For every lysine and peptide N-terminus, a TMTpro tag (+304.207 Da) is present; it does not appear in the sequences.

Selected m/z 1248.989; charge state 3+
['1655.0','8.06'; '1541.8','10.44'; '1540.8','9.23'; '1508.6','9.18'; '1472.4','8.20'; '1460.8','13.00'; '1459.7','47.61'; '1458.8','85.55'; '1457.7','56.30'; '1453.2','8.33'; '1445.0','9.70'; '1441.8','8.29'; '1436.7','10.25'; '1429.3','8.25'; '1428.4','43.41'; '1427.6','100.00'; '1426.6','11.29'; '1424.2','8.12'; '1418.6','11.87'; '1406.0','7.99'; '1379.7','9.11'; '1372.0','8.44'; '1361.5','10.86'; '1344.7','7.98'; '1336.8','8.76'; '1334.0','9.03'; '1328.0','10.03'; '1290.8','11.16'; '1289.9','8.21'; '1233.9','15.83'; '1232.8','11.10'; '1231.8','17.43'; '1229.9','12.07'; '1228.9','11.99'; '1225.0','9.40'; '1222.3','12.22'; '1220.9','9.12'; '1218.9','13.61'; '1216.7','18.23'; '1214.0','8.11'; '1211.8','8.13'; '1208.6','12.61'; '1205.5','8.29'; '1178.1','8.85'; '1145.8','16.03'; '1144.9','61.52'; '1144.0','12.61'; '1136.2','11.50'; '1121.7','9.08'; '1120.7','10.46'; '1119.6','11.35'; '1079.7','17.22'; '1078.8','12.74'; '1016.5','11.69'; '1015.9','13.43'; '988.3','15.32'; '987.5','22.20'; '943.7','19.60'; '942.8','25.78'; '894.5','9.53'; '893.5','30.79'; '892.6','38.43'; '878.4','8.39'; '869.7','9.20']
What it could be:
1. FLTPDFTSLDVLTFAGSGIPAGINIPNYDDLR at M+1 (prob. 50%)
2. FLTPDFTSLDVLTFAGSGIPAGIN(deam)IPNYDDLR (prob. 20%)
Peak annotations, taking the likeliest candidate:
1457.7,y13+
892.6,y7+
1015.9,b16++
1119.6,y9+
1541.8,b11+ isotope
1540.8,b11+
1441.8,b10+

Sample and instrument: Organism of origin: Homo sapiens. HEK293T cells were subjected to Torin1 treatment or withdrawal of single amino acids, and newly synthesized proteins were labelled with azidohomoalanine, enriched on streptavidin and quantified by TMTpro 16plex. The sample: strain: HEK293T; material: cultured cells; extract: AHA-labelled newly synthesized proteins, streptavidin enrichment. The digest was prepared with trypsin. The measurements used Orbitrap Fusion Lumos as the mass spectrometer and CID for fragmentation. The fragment scans are low resolution (about ±0.5 m/z).